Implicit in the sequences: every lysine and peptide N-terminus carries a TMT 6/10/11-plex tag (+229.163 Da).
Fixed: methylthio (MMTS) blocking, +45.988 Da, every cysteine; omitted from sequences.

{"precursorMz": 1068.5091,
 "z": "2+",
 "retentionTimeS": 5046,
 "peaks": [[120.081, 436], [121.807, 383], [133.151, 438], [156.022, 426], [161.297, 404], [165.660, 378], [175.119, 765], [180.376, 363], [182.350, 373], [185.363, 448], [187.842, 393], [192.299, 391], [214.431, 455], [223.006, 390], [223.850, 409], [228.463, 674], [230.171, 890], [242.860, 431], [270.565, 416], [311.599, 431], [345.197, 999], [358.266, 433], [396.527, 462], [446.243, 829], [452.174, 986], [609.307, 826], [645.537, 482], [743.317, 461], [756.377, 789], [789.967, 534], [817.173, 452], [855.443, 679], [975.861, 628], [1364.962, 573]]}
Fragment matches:
175.12: y_1 +R
452.17: y_4 +GCA
345.20: b_1 +D
446.24: b_2 +T
609.31: b_3 +Y
756.38: b_4 +F
855.44: b_5 +V
120.08: F immonium
230.17: whole tag
Call: DTYFVTGIVSWGEGCAR - very likely
Modified residues: only the fixed ones; Molecular formula: C92[13C]4H143N22[15N]O28S2; Explained intensity: 39%; Bonds covered: 7 of 16; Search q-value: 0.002; Protein match: Coagulation factor X (F10, O19045); Location: 427-443; Observed mass: 2135.004 Da; Stretches of unproven order: T6-E13, G14-A16

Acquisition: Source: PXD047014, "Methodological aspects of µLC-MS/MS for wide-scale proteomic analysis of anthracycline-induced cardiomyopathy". Organism of origin: Oryctolagus cuniculus. Sample conditions: strain: New Zealand White; material: left ventricular myocardium; tmt channels: daunorubicin-treated and saline control, 3 animals each. Protease for the digest: trypsin. The mass spectrometer used was Q Exactive, with HCD as the fragmentation method.